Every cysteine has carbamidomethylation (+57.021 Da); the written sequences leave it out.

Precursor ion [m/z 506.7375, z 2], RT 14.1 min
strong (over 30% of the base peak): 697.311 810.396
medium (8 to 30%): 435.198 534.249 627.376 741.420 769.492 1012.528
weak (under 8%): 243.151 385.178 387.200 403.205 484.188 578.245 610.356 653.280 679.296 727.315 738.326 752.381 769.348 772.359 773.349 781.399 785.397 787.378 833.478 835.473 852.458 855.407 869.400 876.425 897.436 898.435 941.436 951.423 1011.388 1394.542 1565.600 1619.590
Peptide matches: {"AMIYEETR": "secure"}
Modified residues: none
Molecular formula: C43H69N11O15S
Calculated monoisotopic mass: 1011.4695 Da
Matched intensity: 56%
Protein match: Histone H4 (PDIGIT_LOCUS14321, A0A9W4UFF2)
Protein positions: 49-56
Species: Periconia digitata
Stretches of unproven order: E5-R8
Fragment ions: y_3-H2O (387.200) | y_4 (534.249) | y_5-H2O (679.296) | y_5 (697.311) | y_6 (810.396) | y_7 (941.436)

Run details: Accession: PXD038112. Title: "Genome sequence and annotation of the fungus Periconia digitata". Sample species: Periconia digitata. Sample details: strain: Y3 (CNCM I-4278); material: mycelium. Peptides were produced with trypsin as the protease. Note that the instrument was timsTOF Pro.